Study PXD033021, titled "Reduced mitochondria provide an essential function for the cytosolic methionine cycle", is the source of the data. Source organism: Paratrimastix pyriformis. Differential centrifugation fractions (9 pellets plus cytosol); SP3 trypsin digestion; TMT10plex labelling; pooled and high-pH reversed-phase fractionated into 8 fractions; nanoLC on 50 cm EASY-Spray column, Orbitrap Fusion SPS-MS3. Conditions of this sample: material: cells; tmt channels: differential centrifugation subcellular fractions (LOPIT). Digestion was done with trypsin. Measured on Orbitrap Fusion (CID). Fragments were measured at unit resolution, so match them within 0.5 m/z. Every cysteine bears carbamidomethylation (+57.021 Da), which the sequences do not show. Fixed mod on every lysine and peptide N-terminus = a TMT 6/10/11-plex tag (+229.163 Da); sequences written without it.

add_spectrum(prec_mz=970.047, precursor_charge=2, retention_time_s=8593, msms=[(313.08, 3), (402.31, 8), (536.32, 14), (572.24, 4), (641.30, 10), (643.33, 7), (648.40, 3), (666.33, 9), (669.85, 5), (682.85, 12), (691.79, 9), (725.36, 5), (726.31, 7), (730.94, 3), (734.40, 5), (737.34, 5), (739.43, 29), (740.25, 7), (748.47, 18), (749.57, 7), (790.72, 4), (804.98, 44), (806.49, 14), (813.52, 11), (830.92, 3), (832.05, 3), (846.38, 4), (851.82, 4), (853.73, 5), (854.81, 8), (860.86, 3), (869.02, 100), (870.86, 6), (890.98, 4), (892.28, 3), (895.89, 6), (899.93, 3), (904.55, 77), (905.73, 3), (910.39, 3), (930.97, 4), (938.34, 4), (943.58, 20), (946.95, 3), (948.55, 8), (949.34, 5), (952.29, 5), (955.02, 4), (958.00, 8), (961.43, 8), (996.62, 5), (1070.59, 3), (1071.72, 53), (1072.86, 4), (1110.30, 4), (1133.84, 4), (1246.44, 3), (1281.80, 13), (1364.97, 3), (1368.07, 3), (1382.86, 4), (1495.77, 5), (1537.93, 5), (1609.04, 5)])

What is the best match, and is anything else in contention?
{"GDGLAYHQPITLLQAL": "confident, 99%"}

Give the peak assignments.
- b14++, 869.02
- b15++, 904.55
- b8+, 1071.72
- b13++, 804.98
- b7+, 943.58
- b12++, 748.47
- b8++, 536.32
- b6+, 806.49
- b10+, 1281.80
- b2+, 402.31
- p-H2O++, 961.43
- b5+, 643.33
- b13+, 1609.04
- y9+, 996.62
- y14+, 1537.93
- b12+, 1495.77
- y10+, 1133.84
- b8+ 13C, 1072.86
- b11+, 1382.86

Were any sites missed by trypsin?
None present.